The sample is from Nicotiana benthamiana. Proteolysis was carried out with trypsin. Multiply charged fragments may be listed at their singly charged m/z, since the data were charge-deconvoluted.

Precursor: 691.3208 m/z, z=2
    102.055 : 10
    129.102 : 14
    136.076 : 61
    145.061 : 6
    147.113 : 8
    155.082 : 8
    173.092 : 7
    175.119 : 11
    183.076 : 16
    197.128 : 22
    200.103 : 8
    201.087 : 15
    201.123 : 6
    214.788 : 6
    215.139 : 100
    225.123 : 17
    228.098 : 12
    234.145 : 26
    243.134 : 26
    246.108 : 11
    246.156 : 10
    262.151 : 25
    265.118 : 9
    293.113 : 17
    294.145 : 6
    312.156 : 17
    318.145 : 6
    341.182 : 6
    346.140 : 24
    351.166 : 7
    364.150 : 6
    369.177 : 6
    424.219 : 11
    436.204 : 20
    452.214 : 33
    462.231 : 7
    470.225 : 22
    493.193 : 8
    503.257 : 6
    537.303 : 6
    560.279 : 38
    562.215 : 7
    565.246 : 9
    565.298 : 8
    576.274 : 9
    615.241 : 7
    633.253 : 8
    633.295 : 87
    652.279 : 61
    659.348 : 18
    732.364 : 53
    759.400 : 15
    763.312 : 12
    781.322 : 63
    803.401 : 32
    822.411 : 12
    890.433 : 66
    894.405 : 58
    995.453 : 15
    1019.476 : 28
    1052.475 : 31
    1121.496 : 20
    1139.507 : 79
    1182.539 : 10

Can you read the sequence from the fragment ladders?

At charge 2+, a precursor m/z of 691.3208 gives a neutral mass of 1380.627 Da.

Start at 19.018 (water plus a proton) and follow the y series from the C-terminus:
y1 147.113: +128.095 = K
y2 234.145: +87.032 = S
y4 436.204: +202.059 = possibly A + M, or D + S
y5 565.246: +129.042 = E
y6 652.279: +87.033 = S
y7 781.322: +129.043 = E
y8 894.405: +113.083 = L/I
y9 995.453: +101.048 = T
y10 1052.475: +57.022 = G
y11 1139.507: +87.032 = S
Whole peptide (MH+) minus the last y ion: 242.13 = possibly E + L/I, or K + N

These singly charged ions give only part of the sequence: [242.13 Da]SGTLESE[202.059 Da]SK. Any L could be I.

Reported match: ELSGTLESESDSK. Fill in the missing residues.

- EL: calculated 242.127, observed 242.13
- SD: calculated 202.059, observed 202.059
Whole peptide: calculated 1380.626 Da, measured 1380.627.

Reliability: very strong, 99%
Fragment annotation: 102.055 (a1), 129.102 (y1-H2O), 145.061 (int SG), 147.113 (y1), 201.123 (int LS), 215.139 (a2), 225.123 (b2-H2O), 228.098 (int SGT-H2O), 234.145 (y2), 243.134 (b2), 246.108 (int SGT), 312.156 (b3-H2O), 369.177 (b4-H2O), 436.204 (y4), 470.225 (b5-H2O), 565.246 (y5), 652.279 (y6), 763.312 (y7-H2O), 781.322 (y7), 894.405 (y8), 995.453 (y9), 1052.475 (y10), 1121.496 (y11-H2O), 1139.507 (y11)